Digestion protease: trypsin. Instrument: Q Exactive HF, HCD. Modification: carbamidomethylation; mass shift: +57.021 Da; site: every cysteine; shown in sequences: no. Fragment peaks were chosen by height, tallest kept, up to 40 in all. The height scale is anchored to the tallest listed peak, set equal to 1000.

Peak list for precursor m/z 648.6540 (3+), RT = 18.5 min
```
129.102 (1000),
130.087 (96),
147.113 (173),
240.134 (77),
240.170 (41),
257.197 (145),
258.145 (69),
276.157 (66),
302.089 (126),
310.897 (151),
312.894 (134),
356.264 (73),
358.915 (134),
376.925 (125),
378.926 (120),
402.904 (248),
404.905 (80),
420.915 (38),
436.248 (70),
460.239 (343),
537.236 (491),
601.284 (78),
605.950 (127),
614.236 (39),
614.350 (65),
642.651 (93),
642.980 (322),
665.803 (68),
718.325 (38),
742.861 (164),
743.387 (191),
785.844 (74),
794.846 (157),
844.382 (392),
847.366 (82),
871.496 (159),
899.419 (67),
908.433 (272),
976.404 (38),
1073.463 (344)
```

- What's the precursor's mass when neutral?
  Neutral mass = 3 × (m/z − 1.00728) = 1942.940 Da.

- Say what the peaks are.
  147.113 -> y1+ +K, 276.157 -> y2+ +E, 460.239 -> y4+ +PS, 718.325 -> y6+ +EE, 847.366 -> y7+ +E, 976.404 -> y8+ +E, 1073.463 -> y9+ +P, 537.236 -> y9++, 601.284 -> y10++ +K, 665.803 -> y11++ +E, 794.846 -> y13++ +EE, 844.382 -> y14++ +V, 908.433 -> y15++ +K, 605.950 -> y15+++, 257.197 -> b2+ +KK, 129.102 -> b2++, 356.264 -> b3+ +V, 614.350 -> b5+ +EE, 743.387 -> b6+ +E, 871.496 -> b7+ +K, 436.248 -> b7++, 742.861 -> b12++, 899.419 -> b15++ +PSE, 130.087 -> y1-NH3+, 258.145 -> y2-H2O+, 785.844 -> y13-H2O++, 240.170 -> b2-NH3+, 642.651 -> parent-H2O+++, 642.980 -> parent-NH3+++

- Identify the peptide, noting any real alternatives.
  {"KKVEEEKPEEEEPSEK": "confident"}